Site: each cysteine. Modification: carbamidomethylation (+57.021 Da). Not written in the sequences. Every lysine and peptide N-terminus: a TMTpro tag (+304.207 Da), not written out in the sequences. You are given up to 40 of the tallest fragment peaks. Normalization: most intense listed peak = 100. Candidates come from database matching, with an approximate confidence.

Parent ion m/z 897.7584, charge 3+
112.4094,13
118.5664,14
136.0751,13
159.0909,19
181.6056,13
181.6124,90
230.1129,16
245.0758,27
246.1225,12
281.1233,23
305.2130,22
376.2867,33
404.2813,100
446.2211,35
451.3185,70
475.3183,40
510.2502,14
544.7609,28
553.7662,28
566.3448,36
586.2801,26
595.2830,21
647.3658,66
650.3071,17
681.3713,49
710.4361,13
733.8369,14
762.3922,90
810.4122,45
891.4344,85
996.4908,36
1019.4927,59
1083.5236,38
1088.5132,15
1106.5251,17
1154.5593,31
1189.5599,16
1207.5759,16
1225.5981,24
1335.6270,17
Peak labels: 451.32 y1+; 566.34 y2+; 681.37 y3+; 810.41 y4+; 996.49 y5+; 1083.52 y6+; 1154.56 y7+; 1225.60 y8+; 404.28 b1+; 475.32 b2+; 647.37 b4+; 762.39 b5+; 891.43 b6+; 1019.49 b7+; 1106.53 b8+; 1207.58 b9+; 1335.63 b10+; 1088.51 b8-H2O+; 1189.56 b9-H2O+; 376.29 a1+; 230.11 internal-TQ; 245.08 internal-DE; 159.09 W immonium; 305.21 intact tag
Best candidate: VAGDDEQSTQMAASWEDDK, 0.99
PTMs: only the fixed ones | Chemical formula: C100[13C]14H177N25[15N]4O43S | Protein's organism: Homo sapiens | Measured neutral mass: 2690.253 Da | Cleavage: one end was not made by the enzyme

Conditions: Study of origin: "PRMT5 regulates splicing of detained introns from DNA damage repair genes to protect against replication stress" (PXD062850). This one is from Homo sapiens. The sample: material: Merkel cell carcinoma cells. The enzyme used for digestion was trypsin. The peptide ions were fragmented by HCD; the mass spectrometer was Orbitrap Eclipse.